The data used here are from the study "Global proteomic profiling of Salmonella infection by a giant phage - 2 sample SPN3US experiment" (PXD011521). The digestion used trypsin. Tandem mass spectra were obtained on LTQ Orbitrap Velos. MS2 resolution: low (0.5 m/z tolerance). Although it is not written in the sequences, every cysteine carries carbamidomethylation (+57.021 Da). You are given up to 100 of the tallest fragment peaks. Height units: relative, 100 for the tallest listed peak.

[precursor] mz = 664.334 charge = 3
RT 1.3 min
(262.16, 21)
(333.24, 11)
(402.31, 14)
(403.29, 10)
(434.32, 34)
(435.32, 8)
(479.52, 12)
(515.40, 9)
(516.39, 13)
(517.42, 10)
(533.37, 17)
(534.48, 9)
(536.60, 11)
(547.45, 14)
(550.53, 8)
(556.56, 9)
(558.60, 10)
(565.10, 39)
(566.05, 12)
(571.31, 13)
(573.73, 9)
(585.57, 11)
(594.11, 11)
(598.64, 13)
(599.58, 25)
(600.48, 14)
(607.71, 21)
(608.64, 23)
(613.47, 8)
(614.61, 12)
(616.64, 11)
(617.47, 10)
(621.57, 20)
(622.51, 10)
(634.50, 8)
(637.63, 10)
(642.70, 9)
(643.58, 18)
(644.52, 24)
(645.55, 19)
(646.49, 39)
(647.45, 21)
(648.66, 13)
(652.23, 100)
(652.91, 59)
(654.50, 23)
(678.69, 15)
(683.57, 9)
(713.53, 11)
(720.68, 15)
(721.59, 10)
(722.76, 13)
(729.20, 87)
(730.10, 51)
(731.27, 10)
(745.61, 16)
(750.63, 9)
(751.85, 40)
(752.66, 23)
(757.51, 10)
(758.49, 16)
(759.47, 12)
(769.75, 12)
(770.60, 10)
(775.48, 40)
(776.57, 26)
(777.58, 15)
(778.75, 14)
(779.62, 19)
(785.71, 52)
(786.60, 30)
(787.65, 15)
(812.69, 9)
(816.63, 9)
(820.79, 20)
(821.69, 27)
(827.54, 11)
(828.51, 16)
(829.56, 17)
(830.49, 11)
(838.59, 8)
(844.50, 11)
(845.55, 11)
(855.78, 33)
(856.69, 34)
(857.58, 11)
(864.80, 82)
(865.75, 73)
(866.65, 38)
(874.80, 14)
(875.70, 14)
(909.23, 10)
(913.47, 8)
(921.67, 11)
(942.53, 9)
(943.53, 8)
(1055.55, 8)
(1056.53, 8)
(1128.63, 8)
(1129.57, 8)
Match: no peptide assigned
Measured neutral mass: 1989.980 Da